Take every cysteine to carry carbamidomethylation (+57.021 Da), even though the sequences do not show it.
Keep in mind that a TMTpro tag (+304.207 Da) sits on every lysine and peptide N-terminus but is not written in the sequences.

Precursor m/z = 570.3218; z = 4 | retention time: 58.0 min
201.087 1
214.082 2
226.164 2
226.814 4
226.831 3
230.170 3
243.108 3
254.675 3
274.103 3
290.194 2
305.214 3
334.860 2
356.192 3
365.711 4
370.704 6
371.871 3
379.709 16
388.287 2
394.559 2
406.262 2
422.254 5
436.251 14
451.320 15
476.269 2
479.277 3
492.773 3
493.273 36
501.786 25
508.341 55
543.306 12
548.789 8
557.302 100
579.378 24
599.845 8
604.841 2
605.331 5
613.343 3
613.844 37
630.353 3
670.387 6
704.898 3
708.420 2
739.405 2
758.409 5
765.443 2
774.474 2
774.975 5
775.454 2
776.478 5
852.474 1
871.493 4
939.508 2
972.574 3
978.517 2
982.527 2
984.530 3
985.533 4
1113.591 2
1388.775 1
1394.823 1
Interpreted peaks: 201.087 (int. EA), 226.164 (y(1)++), 243.108 (int. NQ), 254.675 (y(2)++), 274.103 (int. SGE), 290.194 (y(3)++), 305.214 (cleaved tag), 356.192 (int. QIN), 370.704 (b(4)-H2O++), 379.709 (b(4)++), 406.262 (b(1)), 436.251 (b(5)++), 451.320 (y(1)), 493.273 (b(6)++), 508.341 (y(2)), 548.789 (b(7)-NH3++), 557.302 (b(7)++), 579.378 (y(3)), 604.841 (b(8)-H2O++), 605.331 (b(8)-NH3++), 613.844 (b(8)++), 630.353 (b(3)), 670.387 (b(9)++), 704.898 (b(10)-H2O++), 708.420 (y(4)), 758.409 (b(4)), 765.443 (y(5)), 852.474 (y(6)), 871.493 (b(5)), 939.508 (y(7)), 985.533 (b(6)), 1113.591 (b(7))
Peptide call: THSQINQILSSGEAGK - firm
Formula: C85[13C]14H166N24[15N]4O32 | Error: +0.3 ppm | From protein: Uncharacterized protein (Bd2436, Q6MKF8) | Species: Bdellovibrio bacteriovorus | Neutral mass: 2277.258 Da

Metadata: Organism of origin: Bdellovibrio bacteriovorus HD100. Sample conditions: strain: HD100 and K-12 MG1655; material: cell pellet; genotype: wild type; medium: Ca/HEPES buffer. Enzyme used for proteolysis: trypsin. Which instrument? Orbitrap Fusion Lumos.